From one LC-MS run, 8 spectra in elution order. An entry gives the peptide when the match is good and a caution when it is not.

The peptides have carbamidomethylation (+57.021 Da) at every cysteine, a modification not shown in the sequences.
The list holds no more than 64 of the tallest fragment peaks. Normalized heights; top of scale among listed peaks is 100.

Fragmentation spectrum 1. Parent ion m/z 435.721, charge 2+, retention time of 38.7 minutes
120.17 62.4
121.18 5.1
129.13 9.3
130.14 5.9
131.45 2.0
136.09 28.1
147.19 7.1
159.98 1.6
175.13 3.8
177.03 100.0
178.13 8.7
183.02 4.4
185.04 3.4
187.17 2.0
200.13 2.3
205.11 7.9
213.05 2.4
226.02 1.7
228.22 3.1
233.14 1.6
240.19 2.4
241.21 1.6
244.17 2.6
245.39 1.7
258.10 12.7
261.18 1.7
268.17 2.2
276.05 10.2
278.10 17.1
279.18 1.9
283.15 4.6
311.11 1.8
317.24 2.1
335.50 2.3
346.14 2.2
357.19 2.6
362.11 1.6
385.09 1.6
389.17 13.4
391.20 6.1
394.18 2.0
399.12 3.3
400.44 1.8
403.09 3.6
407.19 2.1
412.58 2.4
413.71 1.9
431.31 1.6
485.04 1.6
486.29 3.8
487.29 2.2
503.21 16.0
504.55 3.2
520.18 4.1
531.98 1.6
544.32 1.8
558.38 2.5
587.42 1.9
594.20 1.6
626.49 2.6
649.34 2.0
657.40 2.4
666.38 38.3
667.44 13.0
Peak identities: 120.17 is immonium F | 129.13 is y1-H2O | 136.09 is immonium Y | 147.19 is y1 | 177.03 is a2 | 187.17 is b2-H2O | 205.11 is b2 | 258.10 is y2-H2O | 276.05 is y2 | 389.17 is y3 | 486.29 is y4-NH3 | 503.21 is y4 | 649.34 is y5-NH3 | 666.38 is y5 | 667.44 is y5 13C
Candidate: GFYNLEK (0.95)
Chemical formula: C41H59N9O12 | Residues whose order the peaks leave open: G1-F2

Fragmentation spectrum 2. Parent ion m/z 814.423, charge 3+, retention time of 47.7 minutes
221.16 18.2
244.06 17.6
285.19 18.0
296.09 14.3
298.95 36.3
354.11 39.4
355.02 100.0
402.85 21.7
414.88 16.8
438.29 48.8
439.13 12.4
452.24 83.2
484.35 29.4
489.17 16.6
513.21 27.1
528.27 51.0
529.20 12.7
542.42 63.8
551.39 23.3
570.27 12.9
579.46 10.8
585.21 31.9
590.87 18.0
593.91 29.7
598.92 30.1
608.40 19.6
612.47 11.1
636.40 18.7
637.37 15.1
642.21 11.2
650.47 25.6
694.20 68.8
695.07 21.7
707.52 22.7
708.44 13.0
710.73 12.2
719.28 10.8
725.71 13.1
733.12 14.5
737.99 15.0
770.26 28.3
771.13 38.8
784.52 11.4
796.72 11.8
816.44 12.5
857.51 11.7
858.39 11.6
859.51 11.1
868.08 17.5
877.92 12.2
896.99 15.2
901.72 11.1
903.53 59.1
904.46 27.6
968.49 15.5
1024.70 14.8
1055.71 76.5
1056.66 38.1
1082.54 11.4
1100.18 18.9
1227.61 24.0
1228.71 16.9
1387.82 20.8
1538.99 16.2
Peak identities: nothing assigned
Candidate: unknown

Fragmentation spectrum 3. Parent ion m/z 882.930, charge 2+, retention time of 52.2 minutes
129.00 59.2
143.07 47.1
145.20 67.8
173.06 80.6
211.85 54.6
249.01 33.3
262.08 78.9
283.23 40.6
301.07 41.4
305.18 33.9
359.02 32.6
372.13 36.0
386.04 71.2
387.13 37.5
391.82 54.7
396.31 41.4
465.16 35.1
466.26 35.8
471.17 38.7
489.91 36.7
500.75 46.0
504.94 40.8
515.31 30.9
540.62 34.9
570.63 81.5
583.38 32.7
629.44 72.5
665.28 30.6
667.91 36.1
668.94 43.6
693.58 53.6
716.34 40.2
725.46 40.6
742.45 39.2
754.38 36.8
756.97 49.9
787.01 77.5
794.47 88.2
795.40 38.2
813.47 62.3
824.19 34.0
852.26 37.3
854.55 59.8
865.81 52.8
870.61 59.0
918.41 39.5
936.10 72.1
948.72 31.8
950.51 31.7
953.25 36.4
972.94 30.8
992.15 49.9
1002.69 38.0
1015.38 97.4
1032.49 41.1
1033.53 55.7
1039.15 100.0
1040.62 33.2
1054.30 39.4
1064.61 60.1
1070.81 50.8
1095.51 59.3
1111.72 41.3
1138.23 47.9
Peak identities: nothing assigned
Candidate: not identified

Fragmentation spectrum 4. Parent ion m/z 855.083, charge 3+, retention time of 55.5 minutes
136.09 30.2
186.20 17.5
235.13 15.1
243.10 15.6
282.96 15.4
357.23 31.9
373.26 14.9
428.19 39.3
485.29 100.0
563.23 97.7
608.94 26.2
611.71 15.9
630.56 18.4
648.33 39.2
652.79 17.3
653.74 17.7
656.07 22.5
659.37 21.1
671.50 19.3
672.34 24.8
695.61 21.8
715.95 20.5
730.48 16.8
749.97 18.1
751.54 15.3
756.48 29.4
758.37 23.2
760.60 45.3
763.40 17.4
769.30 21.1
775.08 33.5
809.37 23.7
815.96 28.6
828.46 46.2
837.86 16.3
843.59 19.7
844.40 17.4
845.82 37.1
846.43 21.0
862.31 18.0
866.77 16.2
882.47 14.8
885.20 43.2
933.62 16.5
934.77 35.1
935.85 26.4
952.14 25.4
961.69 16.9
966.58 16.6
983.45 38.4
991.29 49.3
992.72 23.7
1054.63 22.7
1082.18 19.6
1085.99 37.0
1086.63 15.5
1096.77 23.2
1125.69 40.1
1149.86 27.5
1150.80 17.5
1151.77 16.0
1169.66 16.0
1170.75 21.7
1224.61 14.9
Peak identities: nothing assigned
Candidate: none found

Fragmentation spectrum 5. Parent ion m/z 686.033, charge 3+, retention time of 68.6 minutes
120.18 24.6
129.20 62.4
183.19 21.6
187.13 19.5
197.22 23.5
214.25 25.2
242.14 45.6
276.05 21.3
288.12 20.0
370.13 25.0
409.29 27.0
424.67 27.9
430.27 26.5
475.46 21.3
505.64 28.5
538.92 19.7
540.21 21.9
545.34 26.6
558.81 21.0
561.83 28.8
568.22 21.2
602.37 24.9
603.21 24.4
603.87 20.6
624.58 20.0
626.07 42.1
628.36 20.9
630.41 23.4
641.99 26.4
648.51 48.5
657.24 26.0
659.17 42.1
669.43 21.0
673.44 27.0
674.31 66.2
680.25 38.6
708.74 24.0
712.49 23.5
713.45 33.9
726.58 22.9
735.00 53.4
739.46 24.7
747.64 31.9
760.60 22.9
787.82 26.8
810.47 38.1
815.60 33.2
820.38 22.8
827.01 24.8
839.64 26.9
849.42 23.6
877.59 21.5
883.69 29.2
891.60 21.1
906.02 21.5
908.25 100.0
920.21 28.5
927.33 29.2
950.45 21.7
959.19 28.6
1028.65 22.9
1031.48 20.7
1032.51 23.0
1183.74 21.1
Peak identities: 214.25 is a2 | 242.14 is b2 | 409.29 is b4-NH3 | 430.27 is y4 | 545.34 is y5 | 568.22 is y16^3 | 602.37 is y6 | 673.44 is y7 | 680.25 is parent-H2O^3 | 747.64 is b14-H2O^2 | 906.02 is b17^2 | 908.25 is y17^2
Candidate: QILAYLSHTELNAGDIAAR (0.70)

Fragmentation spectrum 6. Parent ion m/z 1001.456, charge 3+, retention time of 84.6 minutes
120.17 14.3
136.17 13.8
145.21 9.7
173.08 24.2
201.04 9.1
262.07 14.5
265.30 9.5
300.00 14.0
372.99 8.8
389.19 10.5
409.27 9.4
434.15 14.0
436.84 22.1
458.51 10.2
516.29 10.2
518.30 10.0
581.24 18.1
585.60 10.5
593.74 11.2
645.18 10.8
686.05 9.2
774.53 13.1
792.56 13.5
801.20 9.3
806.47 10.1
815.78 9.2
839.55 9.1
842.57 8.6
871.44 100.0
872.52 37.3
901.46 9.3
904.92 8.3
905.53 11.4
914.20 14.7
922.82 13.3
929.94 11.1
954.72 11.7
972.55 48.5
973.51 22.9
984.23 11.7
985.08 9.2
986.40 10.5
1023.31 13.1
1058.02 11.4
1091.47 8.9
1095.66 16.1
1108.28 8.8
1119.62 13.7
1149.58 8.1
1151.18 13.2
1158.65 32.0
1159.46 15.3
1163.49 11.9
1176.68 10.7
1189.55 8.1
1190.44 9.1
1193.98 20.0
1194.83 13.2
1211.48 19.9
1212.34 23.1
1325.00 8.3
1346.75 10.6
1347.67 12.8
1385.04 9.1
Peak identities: nothing assigned
Candidate: no reliable match

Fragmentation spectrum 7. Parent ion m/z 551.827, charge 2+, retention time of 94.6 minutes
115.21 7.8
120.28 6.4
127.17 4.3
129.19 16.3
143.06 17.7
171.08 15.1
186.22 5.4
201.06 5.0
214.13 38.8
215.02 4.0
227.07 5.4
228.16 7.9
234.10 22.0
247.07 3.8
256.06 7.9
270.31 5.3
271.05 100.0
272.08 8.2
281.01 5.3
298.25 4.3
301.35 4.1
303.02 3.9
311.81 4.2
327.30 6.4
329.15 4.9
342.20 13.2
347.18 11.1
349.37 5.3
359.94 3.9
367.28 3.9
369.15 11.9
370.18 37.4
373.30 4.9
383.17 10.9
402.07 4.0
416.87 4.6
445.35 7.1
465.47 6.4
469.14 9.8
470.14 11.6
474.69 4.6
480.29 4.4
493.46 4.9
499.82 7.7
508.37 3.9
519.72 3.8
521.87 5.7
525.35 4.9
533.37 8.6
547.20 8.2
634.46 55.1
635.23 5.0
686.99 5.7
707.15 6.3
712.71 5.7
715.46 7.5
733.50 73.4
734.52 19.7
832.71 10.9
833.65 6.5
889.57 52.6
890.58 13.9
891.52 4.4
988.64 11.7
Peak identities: nothing assigned
Candidate: unidentified

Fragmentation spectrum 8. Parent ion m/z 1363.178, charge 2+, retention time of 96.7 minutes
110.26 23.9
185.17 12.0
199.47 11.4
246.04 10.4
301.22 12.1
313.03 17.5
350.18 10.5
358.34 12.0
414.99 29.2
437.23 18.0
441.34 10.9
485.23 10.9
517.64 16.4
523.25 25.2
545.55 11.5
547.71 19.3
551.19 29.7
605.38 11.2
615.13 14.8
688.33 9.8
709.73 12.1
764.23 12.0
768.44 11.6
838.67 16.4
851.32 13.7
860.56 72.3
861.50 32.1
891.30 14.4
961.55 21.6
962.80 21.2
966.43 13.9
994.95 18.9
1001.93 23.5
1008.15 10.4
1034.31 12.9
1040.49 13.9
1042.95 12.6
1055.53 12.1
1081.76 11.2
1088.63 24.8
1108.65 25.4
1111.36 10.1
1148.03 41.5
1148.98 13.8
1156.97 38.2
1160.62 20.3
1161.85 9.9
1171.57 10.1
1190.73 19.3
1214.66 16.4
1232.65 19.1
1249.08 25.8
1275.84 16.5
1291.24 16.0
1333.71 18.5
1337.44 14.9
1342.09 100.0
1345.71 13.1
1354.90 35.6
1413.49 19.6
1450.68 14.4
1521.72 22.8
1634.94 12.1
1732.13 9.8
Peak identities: nothing assigned
Candidate: unknown

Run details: The sample material stems from Methylorubrum extorquens PA1. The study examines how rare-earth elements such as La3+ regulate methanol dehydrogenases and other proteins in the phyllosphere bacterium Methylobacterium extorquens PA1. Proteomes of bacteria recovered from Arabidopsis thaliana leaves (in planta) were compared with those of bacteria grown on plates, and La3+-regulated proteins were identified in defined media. Conditions of this sample: strain: PA1; material: bacterial cells. The peptides result from digestion with trypsin. How were the spectra acquired? On Orbitrap Fusion, using HCD. Fragment masses are of low resolution, good to about 0.5 m/z.